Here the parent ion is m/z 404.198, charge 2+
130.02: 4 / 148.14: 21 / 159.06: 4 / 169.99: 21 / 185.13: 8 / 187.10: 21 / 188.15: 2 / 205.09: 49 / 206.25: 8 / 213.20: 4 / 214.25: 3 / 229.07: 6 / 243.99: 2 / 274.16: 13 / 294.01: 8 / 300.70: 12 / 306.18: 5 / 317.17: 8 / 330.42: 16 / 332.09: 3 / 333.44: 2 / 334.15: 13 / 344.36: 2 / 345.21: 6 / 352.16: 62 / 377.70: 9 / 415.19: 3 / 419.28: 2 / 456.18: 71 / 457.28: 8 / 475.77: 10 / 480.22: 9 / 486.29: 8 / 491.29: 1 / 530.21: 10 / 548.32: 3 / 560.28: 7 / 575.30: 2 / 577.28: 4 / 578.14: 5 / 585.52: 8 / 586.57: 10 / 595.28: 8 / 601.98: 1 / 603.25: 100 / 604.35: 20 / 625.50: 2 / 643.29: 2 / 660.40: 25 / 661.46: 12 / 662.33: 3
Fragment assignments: y1-H2O+ at 130.02 | y1+ at 148.14 | a2+ at 185.13 | y2-H2O+ at 187.10 | y2+ at 205.09 | b2+ at 213.20 | y3-H2O+ at 334.15 | y3+ at 352.16 | b4+ at 456.18 | b4+ 13C at 457.28 | y4+ at 480.22 | a5+ at 575.30 | y5-H2O+ at 577.28 | y5-NH3+ at 578.14 | y5+ at 595.28 | b5+ at 603.25 | b5+ 13C at 604.35 | b6-NH3+ at 643.29 | b6+ at 660.40 | b6+ 13C at 661.46
Best candidate: VIDQFGE
Probability: 99%
Lower-ranked matches: nothing close
Molecular formula: C36H54N8O13; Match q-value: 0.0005; Stretches of unproven order: V1-I2

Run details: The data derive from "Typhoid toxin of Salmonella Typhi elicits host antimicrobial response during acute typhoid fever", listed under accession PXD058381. Origin (species): Homo sapiens. The sample: material: blood plasma, immunodepleted of 14 abundant proteins. Proteolytic enzyme: trypsin. The peptide ions were fragmented by CID; the mass spectrometer was LTQ Orbitrap Elite. The fragment scans are low resolution (about ±0.5 m/z).